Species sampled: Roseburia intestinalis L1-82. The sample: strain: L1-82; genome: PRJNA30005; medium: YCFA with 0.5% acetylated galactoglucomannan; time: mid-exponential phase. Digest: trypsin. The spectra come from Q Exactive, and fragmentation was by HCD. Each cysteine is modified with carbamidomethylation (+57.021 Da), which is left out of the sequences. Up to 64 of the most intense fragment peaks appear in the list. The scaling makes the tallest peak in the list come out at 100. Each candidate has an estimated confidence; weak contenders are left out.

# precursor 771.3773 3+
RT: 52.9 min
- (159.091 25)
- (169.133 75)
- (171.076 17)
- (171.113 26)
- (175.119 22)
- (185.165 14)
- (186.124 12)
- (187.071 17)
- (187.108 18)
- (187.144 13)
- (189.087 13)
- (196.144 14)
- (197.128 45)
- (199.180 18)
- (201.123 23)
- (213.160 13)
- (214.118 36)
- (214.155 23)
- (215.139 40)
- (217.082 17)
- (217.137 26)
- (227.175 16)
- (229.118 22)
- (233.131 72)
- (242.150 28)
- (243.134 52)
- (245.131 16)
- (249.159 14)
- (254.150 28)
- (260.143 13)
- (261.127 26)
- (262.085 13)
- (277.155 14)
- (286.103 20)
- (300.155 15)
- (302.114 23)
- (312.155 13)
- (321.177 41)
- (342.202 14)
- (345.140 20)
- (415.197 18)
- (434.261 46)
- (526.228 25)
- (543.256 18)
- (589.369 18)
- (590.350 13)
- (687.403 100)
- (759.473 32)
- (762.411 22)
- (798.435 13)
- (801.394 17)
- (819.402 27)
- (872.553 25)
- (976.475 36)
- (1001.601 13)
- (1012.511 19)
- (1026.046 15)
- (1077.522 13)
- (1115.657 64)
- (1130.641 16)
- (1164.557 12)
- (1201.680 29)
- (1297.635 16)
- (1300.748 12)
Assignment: QIWDLYITDSTCEPGVLSSK
Chance of being right: 99%
PTMs: only the fixed ones | Elemental formula: C102H158N24O35S | Share of listed intensity explained: 30% | Source protein: ABC transporter, solute-binding protein (RIL182_01586, C7G847) | Protein positions: 282-301 | Organism: Roseburia intestinalis | Observed mass: 2311.110 Da | Residues whose order the peaks leave open: Q1-I2, W3-D4, L5-Y6, I7-D9, C12-E13, G15-V16, S18-K20
Peak annotations:
- immonium W, 159.091
- a2+, 214.155
- b2+, 242.150
- internal PGV, 254.150
- y3+, 321.177
- internal IWD, 415.197
- y4+, 434.261
- b4-NH3+, 526.228
- b4+, 543.256
- y6+, 590.350
- y7+, 687.403
- y8-H2O+, 798.435
- b6-H2O+, 801.394
- b6+, 819.402
- y9+, 976.475
- y10+, 1077.522
- y11+, 1164.557